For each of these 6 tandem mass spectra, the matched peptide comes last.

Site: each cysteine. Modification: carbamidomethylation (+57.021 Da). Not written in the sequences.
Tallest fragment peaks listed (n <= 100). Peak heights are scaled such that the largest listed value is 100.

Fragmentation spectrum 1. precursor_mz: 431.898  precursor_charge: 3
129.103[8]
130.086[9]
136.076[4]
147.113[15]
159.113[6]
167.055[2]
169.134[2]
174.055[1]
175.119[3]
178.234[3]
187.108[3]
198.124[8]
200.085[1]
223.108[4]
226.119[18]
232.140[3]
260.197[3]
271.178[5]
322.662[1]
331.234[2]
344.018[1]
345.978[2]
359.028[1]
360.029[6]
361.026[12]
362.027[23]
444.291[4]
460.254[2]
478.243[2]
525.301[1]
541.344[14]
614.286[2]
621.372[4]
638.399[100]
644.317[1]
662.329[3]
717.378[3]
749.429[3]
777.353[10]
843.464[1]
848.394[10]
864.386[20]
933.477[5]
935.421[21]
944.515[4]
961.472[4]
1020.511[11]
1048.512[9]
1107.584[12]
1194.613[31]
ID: VSYARPSSDAIK (very high, 99%)
Monoisotopic mass: 1292.6725 Da | Backbone bonds with an ion: 7 of 11 | Stretches of unproven order: A4-R5, P6-D9
What each peak is: 129.103 [y1-18]; 130.086 [y1-17]; 136.076 [imm(Y)]; 147.113 [y1]; 159.113 [a2]; 187.108 [b2]; 260.197 [y2]; 331.234 [y3]; 478.243 [internal-SYAR]; 717.378 [y7]; 944.515 [y9]; 1107.584 [y10]; 1194.613 [y11]

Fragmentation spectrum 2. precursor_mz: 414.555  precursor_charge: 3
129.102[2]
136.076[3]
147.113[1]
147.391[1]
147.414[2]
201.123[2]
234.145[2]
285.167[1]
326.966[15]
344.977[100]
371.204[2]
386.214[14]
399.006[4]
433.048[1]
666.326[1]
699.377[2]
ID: IDSNLTNIHSK (high, 90%)
Monoisotopic mass: 1240.6412 Da | Backbone bonds with an ion: 4 of 10 | Stretches of unproven order: I1-L5, T6-I8
What each peak is: 129.102 [y1-18]; 147.113 [y1]; 201.123 [a2]; 234.145 [y2]; 371.204 [y3]; 699.377 [y6]

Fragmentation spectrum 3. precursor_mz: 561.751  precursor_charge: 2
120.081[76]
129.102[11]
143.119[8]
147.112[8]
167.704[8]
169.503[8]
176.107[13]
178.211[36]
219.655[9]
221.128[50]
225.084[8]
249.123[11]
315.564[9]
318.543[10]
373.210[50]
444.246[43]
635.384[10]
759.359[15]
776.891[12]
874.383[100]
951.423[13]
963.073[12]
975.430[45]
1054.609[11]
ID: FTDDAEAPEK (very high, 99%)
Monoisotopic mass: 1121.4877 Da | Backbone bonds with an ion: 6 of 9 | Stretches of unproven order: D4-E6, P8-E9
What each peak is: 120.081 [imm(F)]; 129.102 [y1-18]; 147.112 [y1]; 221.128 [a2]; 249.123 [b2]; 373.210 [y3]; 444.246 [y4]; 759.359 [y7]; 874.383 [y8]; 975.430 [y9]

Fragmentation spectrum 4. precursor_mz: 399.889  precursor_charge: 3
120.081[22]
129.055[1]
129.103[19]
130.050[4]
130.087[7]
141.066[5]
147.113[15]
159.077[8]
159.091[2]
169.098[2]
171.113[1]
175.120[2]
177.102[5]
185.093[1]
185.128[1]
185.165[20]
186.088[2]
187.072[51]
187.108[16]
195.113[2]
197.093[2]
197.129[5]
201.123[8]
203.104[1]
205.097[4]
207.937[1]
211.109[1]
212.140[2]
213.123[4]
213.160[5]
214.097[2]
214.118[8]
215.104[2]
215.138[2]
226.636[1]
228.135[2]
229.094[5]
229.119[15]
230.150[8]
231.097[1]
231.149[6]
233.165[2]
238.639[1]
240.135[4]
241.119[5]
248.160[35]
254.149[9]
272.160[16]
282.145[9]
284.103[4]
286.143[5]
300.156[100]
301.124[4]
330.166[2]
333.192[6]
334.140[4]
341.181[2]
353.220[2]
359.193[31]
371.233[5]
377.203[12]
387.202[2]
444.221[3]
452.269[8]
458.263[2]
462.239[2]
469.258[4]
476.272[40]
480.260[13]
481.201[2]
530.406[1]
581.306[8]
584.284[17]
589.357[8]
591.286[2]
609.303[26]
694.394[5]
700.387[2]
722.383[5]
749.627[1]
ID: KFGFEIVETK (very high, 99%)
Monoisotopic mass: 1196.6441 Da | Backbone bonds with an ion: 7 of 9 | Stretches of unproven order: K1-G3
What each peak is: 120.081 [imm(F)]; 129.103 [y1-18]; 130.087 [y1-17]; 147.113 [y1]; 230.150 [y2-18]; 238.639 [y4^2]; 248.160 [y2]; 330.166 [internal-VET]; 333.192 [b3]; 334.140 [internal-GFE]; 359.193 [y3-18]; 377.203 [y3]; 452.269 [a4]; 458.263 [y4-18]; 476.272 [y4]; 480.260 [b4]; 581.306 [a5]; 589.357 [y5]; 591.286 [b5-18]; 609.303 [b5]; 694.394 [a6]; 700.387 [y6-18]; 722.383 [b6]

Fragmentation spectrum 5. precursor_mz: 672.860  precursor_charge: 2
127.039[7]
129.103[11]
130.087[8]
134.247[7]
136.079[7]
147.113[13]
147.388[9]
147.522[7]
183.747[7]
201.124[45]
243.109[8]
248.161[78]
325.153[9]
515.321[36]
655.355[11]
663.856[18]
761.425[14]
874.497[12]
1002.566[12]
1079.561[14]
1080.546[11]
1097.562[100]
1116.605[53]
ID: EVNQLIREDTK (very high, 99%)
Monoisotopic mass: 1343.7045 Da | Backbone bonds with an ion: 6 of 10 | Stretches of unproven order: E1-V2, I6-D9
What each peak is: 129.103 [y1-18]; 130.087 [y1-17]; 147.113 [y1]; 201.124 [a2]; 243.109 [internal-NQ]; 248.161 [y2]; 325.153 [b3-18]; 663.856 [precursor-18^2]; 761.425 [y6]; 874.497 [y7]; 1002.566 [y8]; 1079.561 [b9-18]; 1080.546 [b9-17]; 1097.562 [b9]; 1116.605 [y9]

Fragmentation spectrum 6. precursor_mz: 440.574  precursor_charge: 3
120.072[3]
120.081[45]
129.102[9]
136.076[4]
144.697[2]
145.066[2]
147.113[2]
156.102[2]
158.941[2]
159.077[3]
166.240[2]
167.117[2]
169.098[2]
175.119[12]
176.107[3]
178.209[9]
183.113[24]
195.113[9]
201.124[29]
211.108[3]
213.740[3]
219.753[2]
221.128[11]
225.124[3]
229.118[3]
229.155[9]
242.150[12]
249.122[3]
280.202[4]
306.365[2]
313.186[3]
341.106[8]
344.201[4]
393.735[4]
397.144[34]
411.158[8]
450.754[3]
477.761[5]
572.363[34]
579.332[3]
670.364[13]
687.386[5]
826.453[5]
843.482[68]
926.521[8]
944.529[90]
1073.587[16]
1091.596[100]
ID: EVFTGVDQLRR (very high, 99%)
Monoisotopic mass: 1318.6993 Da | Backbone bonds with an ion: 7 of 10 | Stretches of unproven order: E1-V2, Q8-R10
What each peak is: 120.081 [imm(F)]; 159.077 [internal-TG]; 175.119 [y1]; 201.124 [a2]; 211.108 [b2-18]; 221.128 [internal-FT-28]; 229.118 [b2]; 242.150 [internal-QL]; 249.122 [internal-FT]; 344.201 [y5^2]; 393.735 [y6^2]; 572.363 [y4]; 670.364 [y5-17]; 687.386 [y5]; 826.453 [y7-17]; 843.482 [y7]; 926.521 [y8-18]; 944.529 [y8]; 1073.587 [y9-18]; 1091.596 [y9]

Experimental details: Organisms in this study: Spodoptera frugiperda and Trichoplusia ni. Proteins were proteolysed with trypsin. Multiply charged fragments may be listed at their singly charged m/z, since the data were charge-deconvoluted.